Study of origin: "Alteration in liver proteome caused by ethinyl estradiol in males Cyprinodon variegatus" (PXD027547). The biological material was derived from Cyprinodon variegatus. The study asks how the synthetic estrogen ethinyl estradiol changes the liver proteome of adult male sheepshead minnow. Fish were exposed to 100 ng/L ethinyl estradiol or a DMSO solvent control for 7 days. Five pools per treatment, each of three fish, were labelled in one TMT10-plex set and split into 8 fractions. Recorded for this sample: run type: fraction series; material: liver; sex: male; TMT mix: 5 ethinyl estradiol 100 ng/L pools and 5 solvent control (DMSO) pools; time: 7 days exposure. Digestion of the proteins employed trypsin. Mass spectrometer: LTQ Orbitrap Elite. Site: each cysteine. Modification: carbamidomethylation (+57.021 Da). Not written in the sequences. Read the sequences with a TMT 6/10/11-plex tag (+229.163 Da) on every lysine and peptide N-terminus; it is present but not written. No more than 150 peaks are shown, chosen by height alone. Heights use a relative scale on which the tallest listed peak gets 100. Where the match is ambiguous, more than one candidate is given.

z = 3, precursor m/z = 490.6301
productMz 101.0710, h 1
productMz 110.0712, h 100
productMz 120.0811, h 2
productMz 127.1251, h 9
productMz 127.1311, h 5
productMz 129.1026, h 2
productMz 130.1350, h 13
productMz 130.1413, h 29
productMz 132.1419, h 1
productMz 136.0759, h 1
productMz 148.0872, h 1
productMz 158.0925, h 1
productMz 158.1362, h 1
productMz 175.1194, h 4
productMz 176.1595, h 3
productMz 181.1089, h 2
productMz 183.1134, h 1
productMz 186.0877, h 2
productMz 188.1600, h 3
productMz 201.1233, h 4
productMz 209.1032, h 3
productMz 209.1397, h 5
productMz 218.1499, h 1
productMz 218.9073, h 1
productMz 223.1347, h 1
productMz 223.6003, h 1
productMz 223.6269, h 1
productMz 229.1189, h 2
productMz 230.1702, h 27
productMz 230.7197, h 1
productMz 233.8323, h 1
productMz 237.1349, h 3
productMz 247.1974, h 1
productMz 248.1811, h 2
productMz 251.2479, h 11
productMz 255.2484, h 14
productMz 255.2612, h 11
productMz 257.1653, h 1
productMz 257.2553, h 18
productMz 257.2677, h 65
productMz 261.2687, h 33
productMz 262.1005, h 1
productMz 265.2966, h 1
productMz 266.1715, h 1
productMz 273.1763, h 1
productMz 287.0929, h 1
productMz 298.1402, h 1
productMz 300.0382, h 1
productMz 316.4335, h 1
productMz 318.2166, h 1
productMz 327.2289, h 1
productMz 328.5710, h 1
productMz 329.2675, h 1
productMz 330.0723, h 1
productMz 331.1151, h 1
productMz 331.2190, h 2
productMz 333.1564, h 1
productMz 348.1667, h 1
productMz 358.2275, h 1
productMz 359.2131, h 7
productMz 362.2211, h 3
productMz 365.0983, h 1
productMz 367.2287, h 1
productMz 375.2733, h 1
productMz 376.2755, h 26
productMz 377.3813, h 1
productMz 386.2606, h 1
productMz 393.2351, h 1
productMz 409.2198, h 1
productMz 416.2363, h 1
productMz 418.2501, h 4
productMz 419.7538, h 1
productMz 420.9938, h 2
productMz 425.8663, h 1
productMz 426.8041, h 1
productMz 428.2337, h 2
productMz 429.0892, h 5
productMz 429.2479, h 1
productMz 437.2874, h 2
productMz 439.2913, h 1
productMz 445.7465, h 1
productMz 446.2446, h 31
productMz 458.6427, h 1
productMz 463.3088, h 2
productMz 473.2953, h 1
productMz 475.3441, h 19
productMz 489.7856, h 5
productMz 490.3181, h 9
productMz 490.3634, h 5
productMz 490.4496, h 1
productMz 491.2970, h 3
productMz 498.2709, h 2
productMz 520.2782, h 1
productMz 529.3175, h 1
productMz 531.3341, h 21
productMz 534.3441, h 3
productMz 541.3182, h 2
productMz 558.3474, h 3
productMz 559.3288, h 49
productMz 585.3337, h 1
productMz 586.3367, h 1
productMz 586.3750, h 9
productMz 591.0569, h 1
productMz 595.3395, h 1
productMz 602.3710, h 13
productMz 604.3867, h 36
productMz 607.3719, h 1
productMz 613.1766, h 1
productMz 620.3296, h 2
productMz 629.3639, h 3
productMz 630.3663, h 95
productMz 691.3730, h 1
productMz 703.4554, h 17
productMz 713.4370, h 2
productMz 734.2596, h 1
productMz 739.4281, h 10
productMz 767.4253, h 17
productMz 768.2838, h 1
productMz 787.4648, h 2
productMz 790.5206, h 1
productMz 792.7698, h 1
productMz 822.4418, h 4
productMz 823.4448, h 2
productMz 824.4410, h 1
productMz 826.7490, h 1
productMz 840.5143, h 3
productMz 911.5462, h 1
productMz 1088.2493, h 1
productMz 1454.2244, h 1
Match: ESIAHVEVK
ID confidence: secure, 99%
Calculated monoisotopic mass: 1468.8655 Da
Precursor mass error: +2.0 ppm
Intensity explained: 67%
Bond coverage: 8 of 8
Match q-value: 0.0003
Neutral mass: 1468.868 Da
Annotated peaks:
imm H: 110.0712
reporter ion: 127.1251
reporter ion: 127.1311
reporter ion: 130.1350
reporter ion: 130.1413
int AH-CO: 181.1089
int SI-H2O: 183.1134
int SI: 201.1233
int AH: 209.1032
int HV-CO: 209.1397
int VE: 229.1189
intact tag: 230.1702
int HV: 237.1349
a1: 331.2190
b1: 359.2131
y1: 376.2755
int SIAH: 409.2198
a2: 418.2501
b2-H2O: 428.2337
b2: 446.2446
y2: 475.3441
b7(2+): 498.2709
a3: 531.3341
b3-H2O: 541.3182
b3: 559.3288
y3-H2O: 586.3750
a4: 602.3710
y3: 604.3867
b4: 630.3663
y4: 703.4554
a5: 739.4281
b5: 767.4253
y5: 840.5143
y6: 911.5462